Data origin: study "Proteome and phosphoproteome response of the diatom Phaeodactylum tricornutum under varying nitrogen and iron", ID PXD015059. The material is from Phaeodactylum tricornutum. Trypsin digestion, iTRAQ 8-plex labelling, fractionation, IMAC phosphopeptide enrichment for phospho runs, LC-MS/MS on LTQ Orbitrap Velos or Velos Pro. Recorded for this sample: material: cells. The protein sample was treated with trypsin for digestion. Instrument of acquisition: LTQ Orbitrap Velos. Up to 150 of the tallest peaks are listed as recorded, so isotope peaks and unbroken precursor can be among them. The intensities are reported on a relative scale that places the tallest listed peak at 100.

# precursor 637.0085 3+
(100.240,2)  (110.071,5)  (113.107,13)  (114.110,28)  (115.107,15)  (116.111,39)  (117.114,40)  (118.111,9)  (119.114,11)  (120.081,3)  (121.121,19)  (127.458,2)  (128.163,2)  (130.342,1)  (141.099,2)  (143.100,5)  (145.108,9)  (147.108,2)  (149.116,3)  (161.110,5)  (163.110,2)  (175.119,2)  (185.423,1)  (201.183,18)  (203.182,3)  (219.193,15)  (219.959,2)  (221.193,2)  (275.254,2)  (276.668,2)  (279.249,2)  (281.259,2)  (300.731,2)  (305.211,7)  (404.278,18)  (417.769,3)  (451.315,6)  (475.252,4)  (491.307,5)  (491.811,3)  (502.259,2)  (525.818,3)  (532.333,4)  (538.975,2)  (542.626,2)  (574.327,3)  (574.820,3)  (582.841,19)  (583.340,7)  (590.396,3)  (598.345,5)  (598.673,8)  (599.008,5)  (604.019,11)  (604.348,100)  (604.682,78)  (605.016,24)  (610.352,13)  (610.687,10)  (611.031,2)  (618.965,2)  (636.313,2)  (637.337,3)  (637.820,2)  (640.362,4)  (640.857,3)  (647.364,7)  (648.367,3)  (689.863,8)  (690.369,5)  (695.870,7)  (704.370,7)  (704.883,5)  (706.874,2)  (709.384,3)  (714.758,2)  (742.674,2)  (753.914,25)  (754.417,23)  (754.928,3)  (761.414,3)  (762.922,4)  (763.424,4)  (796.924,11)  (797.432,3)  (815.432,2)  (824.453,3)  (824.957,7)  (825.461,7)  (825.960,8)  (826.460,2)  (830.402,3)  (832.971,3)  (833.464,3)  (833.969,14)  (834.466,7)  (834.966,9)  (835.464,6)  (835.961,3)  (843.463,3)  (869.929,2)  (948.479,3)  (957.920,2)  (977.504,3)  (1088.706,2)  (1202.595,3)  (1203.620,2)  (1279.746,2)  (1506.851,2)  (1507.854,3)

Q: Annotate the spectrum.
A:
y1 +K(itraq8)	451.315
y4^2 +LNR	417.769
y5^2 +F	491.307
y6^2 +S(ph)	574.820
b1 +(itraq8)-V	404.278
b2 +Q	532.333
b3 +D	647.364
b4 +N	761.414
y2-17	590.396
y6-98^2	525.818
y7-98^2	582.841
y8-98^2	640.362
y9-98^2	704.370
b6-98	977.504
parent-98^3	604.348
cleaved tag	305.211
tag reporter	113.107
tag reporter	114.110
tag reporter	115.107
tag reporter	116.111
tag reporter	117.114
tag reporter	118.111
tag reporter	119.114
tag reporter	121.121
y5^2 13C	491.811
y7-98^2 13C	583.340
parent-98^3 13C	604.682
parent-98^3 13C2	605.016
b3 13C	648.367

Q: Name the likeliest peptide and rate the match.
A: (itraq8)-VQDNS(ph)FLNRK(itraq8), probability 99%